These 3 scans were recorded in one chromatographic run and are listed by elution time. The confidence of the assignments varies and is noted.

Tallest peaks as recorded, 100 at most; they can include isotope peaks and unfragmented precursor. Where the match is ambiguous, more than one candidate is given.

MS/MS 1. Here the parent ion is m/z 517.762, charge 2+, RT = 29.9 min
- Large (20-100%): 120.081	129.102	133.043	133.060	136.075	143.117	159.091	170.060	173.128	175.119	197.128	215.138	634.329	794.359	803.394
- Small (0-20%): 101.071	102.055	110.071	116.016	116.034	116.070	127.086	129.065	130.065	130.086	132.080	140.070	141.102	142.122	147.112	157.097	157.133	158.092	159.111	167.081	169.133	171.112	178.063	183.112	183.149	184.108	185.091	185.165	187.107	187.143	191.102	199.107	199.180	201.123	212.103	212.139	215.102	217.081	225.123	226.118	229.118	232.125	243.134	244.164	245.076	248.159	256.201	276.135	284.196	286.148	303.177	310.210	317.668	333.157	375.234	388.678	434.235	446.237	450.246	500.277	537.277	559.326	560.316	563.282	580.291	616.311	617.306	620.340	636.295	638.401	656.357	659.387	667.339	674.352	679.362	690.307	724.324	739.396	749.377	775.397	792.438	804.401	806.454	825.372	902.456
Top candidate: M[Oxidation]KGLIDEVN
Estimated probability: 99%
Protein: Fibrinogen alpha chain (FGA, P02671)
Order taken from the database: M1-K2
Annotated peaks: 102.055 imm E, 116.034 y1-NH3, 133.060 y1, 212.139 b2-CH4SO, 215.102 y2-NH3, 232.125 y2, 276.135 b2, 333.157 b3, 446.237 b4, 559.326 b5, 674.352 b6, 739.396 b7-CH4SO, 775.397 a7, 803.394 b7, 804.401 b7 isotope, 902.456 b8

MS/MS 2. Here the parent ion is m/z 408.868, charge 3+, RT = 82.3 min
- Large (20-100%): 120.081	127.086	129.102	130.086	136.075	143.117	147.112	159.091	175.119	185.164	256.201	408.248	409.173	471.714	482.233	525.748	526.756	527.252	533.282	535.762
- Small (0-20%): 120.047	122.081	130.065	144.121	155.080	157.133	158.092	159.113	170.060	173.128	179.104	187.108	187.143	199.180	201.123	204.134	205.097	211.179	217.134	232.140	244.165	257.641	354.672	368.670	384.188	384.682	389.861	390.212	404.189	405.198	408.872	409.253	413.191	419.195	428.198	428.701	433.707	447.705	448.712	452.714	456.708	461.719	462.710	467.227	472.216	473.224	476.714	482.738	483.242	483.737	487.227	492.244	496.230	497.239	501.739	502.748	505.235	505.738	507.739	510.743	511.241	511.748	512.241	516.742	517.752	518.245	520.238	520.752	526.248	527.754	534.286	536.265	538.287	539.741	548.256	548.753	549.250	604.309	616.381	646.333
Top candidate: ATKC[Carbamidomethyl]FQWQR
Estimated probability: 50%
Other contenders: none of these [50%]
Annotated peaks: 120.081 imm F, 155.080 b2-H2O, 158.092 y1-NH3, 159.091 imm W, 175.119 y1, 368.670 b6++, 408.872 p+++, 452.714 b7-H2O++, 461.719 b7++, 462.710 y6++, 516.742 b8-H2O++, 518.245 y7-NH3++, 525.748 b8++, 526.248 b8++ isotope, 526.756 y7++

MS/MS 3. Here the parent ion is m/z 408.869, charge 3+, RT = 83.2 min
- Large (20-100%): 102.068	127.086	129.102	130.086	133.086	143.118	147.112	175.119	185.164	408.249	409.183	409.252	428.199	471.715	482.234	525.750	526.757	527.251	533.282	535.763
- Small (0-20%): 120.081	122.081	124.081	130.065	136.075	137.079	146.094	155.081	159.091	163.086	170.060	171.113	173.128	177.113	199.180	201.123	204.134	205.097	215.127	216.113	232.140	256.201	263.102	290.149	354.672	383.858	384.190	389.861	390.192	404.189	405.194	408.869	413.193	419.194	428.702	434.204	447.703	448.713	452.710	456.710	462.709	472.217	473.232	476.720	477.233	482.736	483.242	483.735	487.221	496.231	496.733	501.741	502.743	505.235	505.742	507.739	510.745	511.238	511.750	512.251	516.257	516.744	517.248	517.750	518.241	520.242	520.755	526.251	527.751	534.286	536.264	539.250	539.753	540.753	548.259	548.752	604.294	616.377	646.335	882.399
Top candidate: not identified

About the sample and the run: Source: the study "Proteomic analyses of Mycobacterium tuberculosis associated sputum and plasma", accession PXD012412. Species in the dataset: Mycobacterium tuberculosis and Homo sapiens. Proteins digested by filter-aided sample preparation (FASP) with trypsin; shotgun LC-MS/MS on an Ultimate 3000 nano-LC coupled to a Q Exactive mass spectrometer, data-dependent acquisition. Recorded for this sample: extract: FASP tryptic digest. Peptides were produced with trypsin as the protease. The instrument in this experiment was Q Exactive; ions were fragmented by HCD.